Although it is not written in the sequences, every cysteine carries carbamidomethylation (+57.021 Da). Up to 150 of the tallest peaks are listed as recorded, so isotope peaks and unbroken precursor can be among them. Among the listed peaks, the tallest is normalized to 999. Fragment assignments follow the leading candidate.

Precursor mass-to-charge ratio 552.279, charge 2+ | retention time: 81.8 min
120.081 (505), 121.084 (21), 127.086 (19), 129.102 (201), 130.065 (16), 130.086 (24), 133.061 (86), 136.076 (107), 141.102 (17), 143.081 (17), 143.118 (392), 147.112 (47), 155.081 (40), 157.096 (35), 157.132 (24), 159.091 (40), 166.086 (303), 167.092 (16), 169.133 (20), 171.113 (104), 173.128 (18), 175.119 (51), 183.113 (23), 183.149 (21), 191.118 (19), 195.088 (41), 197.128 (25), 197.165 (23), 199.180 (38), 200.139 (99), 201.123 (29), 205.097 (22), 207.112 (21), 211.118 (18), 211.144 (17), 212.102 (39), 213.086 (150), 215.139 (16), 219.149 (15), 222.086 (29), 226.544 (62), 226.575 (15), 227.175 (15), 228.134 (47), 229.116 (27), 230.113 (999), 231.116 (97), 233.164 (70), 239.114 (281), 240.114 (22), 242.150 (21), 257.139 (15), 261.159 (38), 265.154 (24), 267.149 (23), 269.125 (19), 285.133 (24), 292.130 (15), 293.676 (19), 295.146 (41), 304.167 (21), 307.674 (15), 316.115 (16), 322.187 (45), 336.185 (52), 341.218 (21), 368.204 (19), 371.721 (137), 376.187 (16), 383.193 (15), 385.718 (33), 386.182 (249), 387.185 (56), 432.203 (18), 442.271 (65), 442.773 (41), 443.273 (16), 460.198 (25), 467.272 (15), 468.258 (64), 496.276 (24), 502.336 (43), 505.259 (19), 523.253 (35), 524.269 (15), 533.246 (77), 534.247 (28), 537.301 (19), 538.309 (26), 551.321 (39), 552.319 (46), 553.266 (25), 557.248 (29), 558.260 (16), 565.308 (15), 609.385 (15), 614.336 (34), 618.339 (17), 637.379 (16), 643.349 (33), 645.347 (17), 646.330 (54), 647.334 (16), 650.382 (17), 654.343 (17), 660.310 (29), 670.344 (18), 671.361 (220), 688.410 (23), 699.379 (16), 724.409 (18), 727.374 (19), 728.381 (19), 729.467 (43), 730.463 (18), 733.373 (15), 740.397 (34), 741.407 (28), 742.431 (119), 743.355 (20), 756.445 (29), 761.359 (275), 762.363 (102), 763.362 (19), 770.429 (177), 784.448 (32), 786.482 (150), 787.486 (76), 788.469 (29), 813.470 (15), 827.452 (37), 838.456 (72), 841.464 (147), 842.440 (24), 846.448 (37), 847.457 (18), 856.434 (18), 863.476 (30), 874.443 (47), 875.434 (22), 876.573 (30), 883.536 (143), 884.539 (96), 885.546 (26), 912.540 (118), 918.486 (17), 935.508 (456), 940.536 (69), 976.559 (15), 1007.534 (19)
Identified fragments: 133.061 (y1 +N); 230.113 (y2 +P); 239.114 (b2 +TH); 386.182 (b3 +F); 533.246 (b4 +F); 646.330 (b5 +L); 761.359 (b6 +D); 874.443 (b7 +I); 212.102 (y2-H2O); 213.086 (y2-NH3); 743.355 (b6-H2O); 856.434 (b7-H2O); 211.118 (a2); 618.339 (a5); 846.448 (a7); 376.187 (int. FLD); 432.203 (int. HFF); 523.253 (int. FFLD); 120.081 (imm(F)); 121.084 (imm(F) M+1); 231.116 (y2 M+1); 240.114 (b2 M+1); 387.185 (b3 M+1); 534.247 (b4 M+1); 647.334 (b5 M+1); 762.363 (b6 M+1); 763.362 (b6 M+2); 847.457 (a7 M+1)
Best hit: THFFLDIPN (prob. 99%)
Elemental formula: C53H74N12O14; Calculated mass: 1102.5447 Da; Intensity explained: 36%; Bond coverage: 7 of 8; Source protein: Diguanylate cyclase (GGDEF) domain-containing protein (Ferpe_0273, H9UA71); Protein positions: 140-148; Precursor neutral mass: 1102.543 Da; Specificity: one end was not made by the enzyme

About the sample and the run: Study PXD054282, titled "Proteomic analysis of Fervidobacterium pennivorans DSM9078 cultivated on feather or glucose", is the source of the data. Sample source (organism): Fervidobacterium pennivorans DSM 9078. Experimental condition: strain: DSM 9078; genome: CP003260. Proteins were digested with trypsin. What were the spectra measured on? Orbitrap Exploris 480.